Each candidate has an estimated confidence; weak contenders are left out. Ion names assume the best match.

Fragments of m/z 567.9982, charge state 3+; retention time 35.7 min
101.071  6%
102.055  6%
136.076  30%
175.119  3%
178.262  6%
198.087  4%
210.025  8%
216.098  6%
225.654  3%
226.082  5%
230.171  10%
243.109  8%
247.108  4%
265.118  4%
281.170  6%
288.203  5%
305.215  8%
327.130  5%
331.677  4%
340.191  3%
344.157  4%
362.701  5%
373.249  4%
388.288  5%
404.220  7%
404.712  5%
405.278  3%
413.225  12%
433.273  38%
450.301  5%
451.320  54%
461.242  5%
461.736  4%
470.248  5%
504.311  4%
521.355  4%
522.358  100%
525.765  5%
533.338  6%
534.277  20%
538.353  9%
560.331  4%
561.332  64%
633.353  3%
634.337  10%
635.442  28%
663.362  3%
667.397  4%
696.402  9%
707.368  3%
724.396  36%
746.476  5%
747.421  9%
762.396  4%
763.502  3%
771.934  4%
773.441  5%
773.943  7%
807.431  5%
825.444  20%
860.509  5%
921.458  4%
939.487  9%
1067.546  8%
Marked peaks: y1 at 451.320; y2 at 522.358; y3 at 635.442; y4 at 763.502; b1 at 433.273; b2 at 561.332; b3 at 724.396; b4 at 825.444; b5 at 939.487; b6 at 1067.546; y4-NH3 at 746.476; y5-NH3 at 860.509; b3-NH3 at 707.368; b4-H2O at 807.431; a1 at 405.278; a2 at 533.338; a3 at 696.402; internal TN-H2O at 198.087; internal TN at 216.098; internal NQ at 243.109; internal YT-H2O at 247.108; internal YT at 265.118; internal TNQ at 344.157; Imm-Q at 101.071; Imm-Y at 136.076; whole tag at 305.215
Possible peptides: {"[TMTpro]-QQYTNQLAK[TMTpro]": "99%"}
Mods: a TMTpro tag on the N-terminus and a TMTpro tag on K9
Monoisotopic mass: 1700.9707 Da
Intensity explained: 68%
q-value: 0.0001
Neutral mass: 1700.973 Da

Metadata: The sample was sourced from Mus musculus. The sample: material: heart. The proteins underwent trypsin digestion. Which instrument and fragmentation? Orbitrap Fusion Lumos and HCD.